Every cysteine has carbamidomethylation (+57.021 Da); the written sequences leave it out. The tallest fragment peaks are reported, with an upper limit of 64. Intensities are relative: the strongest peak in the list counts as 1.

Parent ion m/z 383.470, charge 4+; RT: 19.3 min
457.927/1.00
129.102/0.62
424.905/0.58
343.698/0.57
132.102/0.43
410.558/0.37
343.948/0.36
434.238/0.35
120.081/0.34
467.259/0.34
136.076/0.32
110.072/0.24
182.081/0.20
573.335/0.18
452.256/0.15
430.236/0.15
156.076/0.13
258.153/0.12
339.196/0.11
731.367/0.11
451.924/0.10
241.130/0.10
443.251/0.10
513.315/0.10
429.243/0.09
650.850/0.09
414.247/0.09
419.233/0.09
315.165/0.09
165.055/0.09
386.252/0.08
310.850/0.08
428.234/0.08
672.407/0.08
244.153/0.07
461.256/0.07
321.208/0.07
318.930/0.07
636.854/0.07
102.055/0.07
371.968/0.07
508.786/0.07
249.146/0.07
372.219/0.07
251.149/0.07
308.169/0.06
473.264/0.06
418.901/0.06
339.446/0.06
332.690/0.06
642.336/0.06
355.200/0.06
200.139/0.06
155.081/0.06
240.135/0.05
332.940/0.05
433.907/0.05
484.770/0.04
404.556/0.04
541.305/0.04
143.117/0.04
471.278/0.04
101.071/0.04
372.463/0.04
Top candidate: TRKESEKVDRAVL (almost certain)
Mods: none; Chemical formula: C64H115N21O22; Calculated monoisotopic mass: 1529.8526 Da; Cleavages seen: 9 of 12
Fragment annotation: 102.055 (imm(E)), 132.102 (y1+), 241.130 (b2-NH3+), 249.146 (b4-H2O++), 258.153 (b2+), 386.252 (b3+), 410.558 (b10+++), 414.247 (internal-RKE), 430.236 (b7++), 434.238 (b11+++), 467.259 (b12+++), 508.786 (y9++), 573.335 (y5+), 642.336 (b11-NH3++), 650.850 (b11++), 672.407 (y6+), 731.367 (b6+)

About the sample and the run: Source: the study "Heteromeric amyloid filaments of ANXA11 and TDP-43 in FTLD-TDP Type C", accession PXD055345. The sample was obtained from Homo sapiens. The sample: material: prefrontal cortex, sarkosyl-insoluble filament extract; clinical group: FTLD-TDP type C; extract: sarkosyl-insoluble, chymotrypsin digest; fraction: 1. Enzyme used for proteolysis: chymotrypsin. Which instrument and fragmentation? Q Exactive Plus and HCD.